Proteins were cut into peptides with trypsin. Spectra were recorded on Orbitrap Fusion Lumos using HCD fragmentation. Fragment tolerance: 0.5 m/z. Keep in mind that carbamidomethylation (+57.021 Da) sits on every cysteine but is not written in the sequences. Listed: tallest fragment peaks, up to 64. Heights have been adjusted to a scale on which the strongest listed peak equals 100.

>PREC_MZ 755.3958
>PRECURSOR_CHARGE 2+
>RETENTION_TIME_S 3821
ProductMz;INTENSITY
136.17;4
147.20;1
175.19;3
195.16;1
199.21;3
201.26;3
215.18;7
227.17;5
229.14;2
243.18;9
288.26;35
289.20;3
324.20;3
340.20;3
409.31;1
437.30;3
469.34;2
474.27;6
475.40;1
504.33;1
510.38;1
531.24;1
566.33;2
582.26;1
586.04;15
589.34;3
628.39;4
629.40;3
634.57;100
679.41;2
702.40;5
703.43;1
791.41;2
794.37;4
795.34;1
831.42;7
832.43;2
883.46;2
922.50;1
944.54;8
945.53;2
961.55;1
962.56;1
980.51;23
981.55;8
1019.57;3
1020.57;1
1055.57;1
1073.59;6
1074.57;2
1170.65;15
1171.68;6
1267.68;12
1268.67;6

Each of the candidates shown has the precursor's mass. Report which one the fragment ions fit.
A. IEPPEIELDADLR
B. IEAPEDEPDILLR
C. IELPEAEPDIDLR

Which one? A, IEPPEIELDADLR. The number of matched b and y ions is 17 for A, 6 for B and 6 for C.

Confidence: 99%
Peak identities: y(1) 175.19; a(2) 215.18; b(2) 243.18; y(2) 288.26; b(3) 340.20; b(4) 437.30; y(4) 474.27; y(4) isotope 475.40; b(5) 566.33; y(10)²⁺ 586.04; y(5) 589.34; y(11)²⁺ 634.57; b(6) 679.41; y(6) 702.40; y(6) isotope 703.43; y(7) 831.42; y(7) isotope 832.43; y(8) 944.54; y(8) isotope 945.53; b(9)-NH3 1019.57; b(9)-NH3 isotope 1020.57; y(9)-H2O 1055.57; y(9) 1073.59; y(9) isotope 1074.57; y(10) 1170.65; y(10) isotope 1171.68; y(11) 1267.68; y(11) isotope 1268.67